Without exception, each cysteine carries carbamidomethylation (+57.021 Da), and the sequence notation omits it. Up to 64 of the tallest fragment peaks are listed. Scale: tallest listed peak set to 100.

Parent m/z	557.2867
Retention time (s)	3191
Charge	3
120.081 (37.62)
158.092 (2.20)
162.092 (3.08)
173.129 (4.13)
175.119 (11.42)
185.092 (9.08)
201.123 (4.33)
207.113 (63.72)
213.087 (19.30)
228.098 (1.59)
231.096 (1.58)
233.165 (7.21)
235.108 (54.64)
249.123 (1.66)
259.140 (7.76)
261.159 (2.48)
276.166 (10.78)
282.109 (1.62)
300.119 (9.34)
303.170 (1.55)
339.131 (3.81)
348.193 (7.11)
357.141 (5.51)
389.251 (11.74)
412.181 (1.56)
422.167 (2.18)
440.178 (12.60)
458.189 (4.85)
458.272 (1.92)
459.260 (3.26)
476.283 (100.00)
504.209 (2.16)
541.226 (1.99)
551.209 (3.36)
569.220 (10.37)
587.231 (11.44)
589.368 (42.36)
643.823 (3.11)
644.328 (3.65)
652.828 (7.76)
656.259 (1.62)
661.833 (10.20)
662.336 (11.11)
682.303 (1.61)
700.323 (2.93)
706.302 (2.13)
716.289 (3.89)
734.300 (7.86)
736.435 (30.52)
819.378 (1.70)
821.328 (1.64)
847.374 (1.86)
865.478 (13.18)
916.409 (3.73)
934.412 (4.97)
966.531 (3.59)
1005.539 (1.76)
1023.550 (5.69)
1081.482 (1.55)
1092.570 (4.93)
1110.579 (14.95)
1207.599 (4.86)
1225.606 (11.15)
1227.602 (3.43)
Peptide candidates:
* SFIPDSGTEFISLTR, 0.99
PTMs: none | Chemical formula: C75H116N18O25 | Error: +1.4 ppm | Intensity explained: 87% | Taxon: Homo sapiens | Measured neutral mass: 1668.838 Da | Stretches of unproven order: S1-F2
Annotation:
120.081  imm. F
158.092  y1-NH3
173.129  internal IS-CO
175.119  y1
185.092  internal PD-CO
201.123  internal IS
207.113  a2
213.087  internal PD
231.096  internal TE
233.165  internal FI-CO
235.108  b2
259.140  y2-NH3
261.159  internal FI
276.166  y2
282.109  internal PDS-H2O
300.119  internal PDS
348.193  b3
357.141  internal PDSG
389.251  y3
458.189  internal PDSGT
458.272  y4-H2O
459.260  y4-NH3
476.283  y4
587.231  internal PDSGTE
589.368  y5
652.828  y12-H2O++
661.833  y12++
662.336  y12++ 13C
736.435  y6
865.478  y7
916.409  b9-H2O
934.412  b9
966.531  y8
1005.539  y9-H2O
1023.550  y9
1081.482  b10
1092.570  y10-H2O
1110.579  y10
1207.599  y11-H2O
1225.606  y11

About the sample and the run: The sample comes from Homo sapiens. Digestion of the proteins employed trypsin. Fragmentation = HCD.